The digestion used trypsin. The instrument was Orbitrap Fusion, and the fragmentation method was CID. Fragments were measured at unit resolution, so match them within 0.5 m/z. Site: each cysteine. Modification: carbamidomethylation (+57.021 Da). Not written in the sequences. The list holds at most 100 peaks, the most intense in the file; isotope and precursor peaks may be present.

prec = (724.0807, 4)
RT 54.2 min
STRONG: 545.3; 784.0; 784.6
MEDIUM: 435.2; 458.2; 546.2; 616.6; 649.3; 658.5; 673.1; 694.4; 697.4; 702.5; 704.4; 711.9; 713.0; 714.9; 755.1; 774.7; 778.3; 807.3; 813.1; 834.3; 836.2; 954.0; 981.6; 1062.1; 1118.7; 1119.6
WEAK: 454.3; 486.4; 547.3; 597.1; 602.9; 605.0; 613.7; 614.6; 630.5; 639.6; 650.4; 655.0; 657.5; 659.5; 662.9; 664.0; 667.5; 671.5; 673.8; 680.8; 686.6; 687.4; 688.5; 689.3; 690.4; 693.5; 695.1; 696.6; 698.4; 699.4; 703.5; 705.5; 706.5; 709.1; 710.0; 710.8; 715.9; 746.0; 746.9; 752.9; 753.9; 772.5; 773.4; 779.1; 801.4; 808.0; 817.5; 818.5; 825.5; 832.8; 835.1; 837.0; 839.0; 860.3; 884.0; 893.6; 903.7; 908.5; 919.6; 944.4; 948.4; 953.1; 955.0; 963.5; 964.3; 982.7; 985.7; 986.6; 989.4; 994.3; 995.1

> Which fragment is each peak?
y4 = 458.2, y5 +S = 545.3, y6 +I = 658.5, y7 +N = 772.5, y9 +GC = 989.4, y18^2+ = 994.3, b5 = 689.3, b17^2+ = 981.6, b19^2+ +CN = 1118.7, b20^3+ +I = 784.0, y5 isotope = 546.2, y6 isotope = 659.5, b5 isotope = 690.4, y7 isotope = 773.4

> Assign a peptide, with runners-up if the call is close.
1. KWDMQFAPSICHGCSVGCNISPGER: 99%

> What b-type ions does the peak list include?
b5, b17, b19 and b20.

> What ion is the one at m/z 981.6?
Ion b17^2+ is the peak at m/z 981.6: the first 17 residues (KWDMQFAPSICHGCSVG), charge 2+.

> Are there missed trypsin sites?
1, C-terminal to K1.

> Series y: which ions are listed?
y4, y5, y6, y7, y9 and y18.